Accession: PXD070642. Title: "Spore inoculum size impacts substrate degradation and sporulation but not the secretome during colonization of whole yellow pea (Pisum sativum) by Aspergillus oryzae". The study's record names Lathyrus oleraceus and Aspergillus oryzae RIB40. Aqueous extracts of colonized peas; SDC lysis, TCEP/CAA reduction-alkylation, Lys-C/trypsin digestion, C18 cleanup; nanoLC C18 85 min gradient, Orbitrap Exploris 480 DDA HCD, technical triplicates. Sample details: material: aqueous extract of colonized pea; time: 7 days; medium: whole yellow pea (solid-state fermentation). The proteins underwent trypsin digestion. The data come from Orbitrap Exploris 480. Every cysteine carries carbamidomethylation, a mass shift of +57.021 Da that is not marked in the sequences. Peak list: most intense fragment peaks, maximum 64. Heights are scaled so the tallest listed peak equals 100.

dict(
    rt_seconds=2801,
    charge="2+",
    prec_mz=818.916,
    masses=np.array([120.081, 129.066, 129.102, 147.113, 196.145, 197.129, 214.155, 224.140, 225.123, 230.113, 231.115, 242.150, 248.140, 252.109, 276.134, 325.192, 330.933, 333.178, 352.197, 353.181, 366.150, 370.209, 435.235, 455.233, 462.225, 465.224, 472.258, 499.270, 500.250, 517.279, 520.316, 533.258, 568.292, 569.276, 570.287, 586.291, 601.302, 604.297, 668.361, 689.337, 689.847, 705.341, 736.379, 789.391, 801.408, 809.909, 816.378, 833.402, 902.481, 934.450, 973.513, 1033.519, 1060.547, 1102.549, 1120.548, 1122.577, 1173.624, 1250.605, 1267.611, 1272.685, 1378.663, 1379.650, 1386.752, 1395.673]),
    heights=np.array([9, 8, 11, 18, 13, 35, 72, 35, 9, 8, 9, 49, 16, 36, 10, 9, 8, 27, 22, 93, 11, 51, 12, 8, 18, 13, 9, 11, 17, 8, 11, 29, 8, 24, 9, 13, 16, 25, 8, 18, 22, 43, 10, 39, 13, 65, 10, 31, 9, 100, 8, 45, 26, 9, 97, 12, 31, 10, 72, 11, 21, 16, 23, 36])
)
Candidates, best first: {"QLQFSVTQTAAEGEK": "confident, 99%"}
Formula: C70H113N19O26
Share of listed intensity explained: 59%
Cleavages seen: 10 of 14
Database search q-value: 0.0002
Organism: Aspergillus oryzae
Order not shown by the fragments: Q1-L2, S5-V6, T9-A10, G13-E14
Fragment ions: y1 +K (147.113) | y3 +GE (333.178) | y4 +E (462.225) | y5 +A (533.258) | y7 +TA (705.341) | y8 +Q (833.402) | y9 +T (934.450) | y11 +SV (1120.548) | y12 +F (1267.611) | y13 +Q (1395.673) | b2 +QL (242.150) | b3 +Q (370.209) | b4 +F (517.279) | y1-H2O (129.102) | y8-NH3 (816.378) | y11-H2O (1102.549) | y12-NH3 (1250.605) | y13-NH3 (1378.663) | y13-H2O 2+ (689.337) | b2-H2O (224.140) | b2-NH3 (225.123) | b3-H2O (352.197) | b4-H2O (499.270) | b4-NH3 (500.250) | a2 (214.155) | precursor-H2O 2+ (809.909) | internal TQ (230.113) | internal QF-CO (248.140) | internal QF (276.134) | F immonium (120.081)